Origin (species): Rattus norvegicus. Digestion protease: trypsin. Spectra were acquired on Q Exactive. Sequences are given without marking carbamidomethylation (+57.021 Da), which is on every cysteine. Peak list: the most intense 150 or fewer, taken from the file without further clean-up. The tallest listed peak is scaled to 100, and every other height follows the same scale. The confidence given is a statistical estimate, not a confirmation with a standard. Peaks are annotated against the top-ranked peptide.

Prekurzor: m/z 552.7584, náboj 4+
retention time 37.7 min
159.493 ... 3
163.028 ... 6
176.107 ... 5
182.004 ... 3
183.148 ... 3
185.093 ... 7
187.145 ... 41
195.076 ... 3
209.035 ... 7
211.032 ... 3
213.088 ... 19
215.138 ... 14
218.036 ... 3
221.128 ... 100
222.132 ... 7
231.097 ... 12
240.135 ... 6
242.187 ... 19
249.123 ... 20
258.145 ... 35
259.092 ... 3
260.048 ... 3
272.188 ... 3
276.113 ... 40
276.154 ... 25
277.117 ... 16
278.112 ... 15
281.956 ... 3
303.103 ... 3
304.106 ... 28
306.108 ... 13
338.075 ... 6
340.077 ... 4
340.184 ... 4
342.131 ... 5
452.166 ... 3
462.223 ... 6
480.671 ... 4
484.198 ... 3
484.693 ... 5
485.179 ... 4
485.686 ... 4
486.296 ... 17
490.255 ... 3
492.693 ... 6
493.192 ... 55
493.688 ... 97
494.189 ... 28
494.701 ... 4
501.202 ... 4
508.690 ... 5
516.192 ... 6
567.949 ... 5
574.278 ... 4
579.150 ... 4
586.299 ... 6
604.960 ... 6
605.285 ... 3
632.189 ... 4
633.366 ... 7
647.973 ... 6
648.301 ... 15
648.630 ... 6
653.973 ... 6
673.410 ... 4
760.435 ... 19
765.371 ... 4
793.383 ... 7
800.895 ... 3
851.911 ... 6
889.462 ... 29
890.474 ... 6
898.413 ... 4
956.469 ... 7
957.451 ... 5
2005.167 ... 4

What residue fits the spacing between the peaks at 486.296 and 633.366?
Here the gap is 147.070, a match for phenylalanine (F) with its residue mass of 147.068.

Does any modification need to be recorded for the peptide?
Nope.

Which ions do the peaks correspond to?
- a(2), 221.128
- y(2)-H2O, 258.145
- y(2), 276.154
- b(2), 249.123
- y(4), 486.296
- y(6), 793.383
- y(5), 633.366
- y(7), 956.469
- a(2) M+1, 222.132
- y(9) 2+, 586.299
- y(16) 3+, 653.973
- y(14) 3+, 567.949
- y(12) 2+, 765.371
- y(13) 2+, 800.895

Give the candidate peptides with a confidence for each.
1) TFEETADKDSKYCFPIEK (0.99)

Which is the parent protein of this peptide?
Bile acid-CoA:amino acid N-acyltransferase (Baat, Q63276), residues 298 to 315.

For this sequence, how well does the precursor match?
m/z calculated: 552.7596. Resulting error: -2.2 ppm.

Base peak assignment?
For m/z 221.128, the assignment is a(2): the first 2 residues (TF), charge 1+, minus CO.

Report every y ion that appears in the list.
y2, y4, y5, y6, y7, y9, y12, y13, y14 and y16.